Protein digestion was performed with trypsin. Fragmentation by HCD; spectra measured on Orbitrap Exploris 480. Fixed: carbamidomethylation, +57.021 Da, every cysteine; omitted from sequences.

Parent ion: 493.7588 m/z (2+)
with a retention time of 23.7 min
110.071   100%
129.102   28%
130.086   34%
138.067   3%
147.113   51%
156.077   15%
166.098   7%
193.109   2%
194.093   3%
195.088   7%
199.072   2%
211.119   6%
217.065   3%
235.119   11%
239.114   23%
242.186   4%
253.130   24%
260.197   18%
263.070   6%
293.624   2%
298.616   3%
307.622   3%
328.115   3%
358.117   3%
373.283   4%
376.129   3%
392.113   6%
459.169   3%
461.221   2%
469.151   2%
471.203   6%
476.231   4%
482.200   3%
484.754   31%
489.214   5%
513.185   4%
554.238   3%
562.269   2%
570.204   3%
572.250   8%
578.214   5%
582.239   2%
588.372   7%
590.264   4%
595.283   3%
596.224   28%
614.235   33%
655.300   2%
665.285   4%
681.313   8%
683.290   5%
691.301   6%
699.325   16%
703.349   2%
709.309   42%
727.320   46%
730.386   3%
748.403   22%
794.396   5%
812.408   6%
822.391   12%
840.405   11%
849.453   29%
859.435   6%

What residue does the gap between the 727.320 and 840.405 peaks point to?
Gap 113.085: leucine or isoleucine (L/I), residue mass 113.084.

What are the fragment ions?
{"110.071": "imm(H)", "147.113": "y1", "727.320": "b7", "709.309": "b7-H2O", "130.086": "y1-NH3", "614.235": "b6", "484.754": "parent-H2O^2", "849.453": "y8", "129.102": "y1-H2O", "596.224": "b6-H2O", "239.114": "b2", "748.403": "y7", "260.197": "y2", "699.325": "a7", "822.391": "b8-H2O", "840.405": "b8", "588.372": "y6", "211.119": "a2", "812.408": "a8", "513.185": "b5", "242.186": "y2-H2O", "373.283": "y3", "376.129": "int. TCGG", "298.616": "b6-H2O^2", "730.386": "y7-H2O", "307.622": "b6^2"}

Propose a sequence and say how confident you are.
HTCGGTLIK (99%)

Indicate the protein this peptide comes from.
pancreatic elastase (cela1.6, Q6AZC0), residues 57 to 65.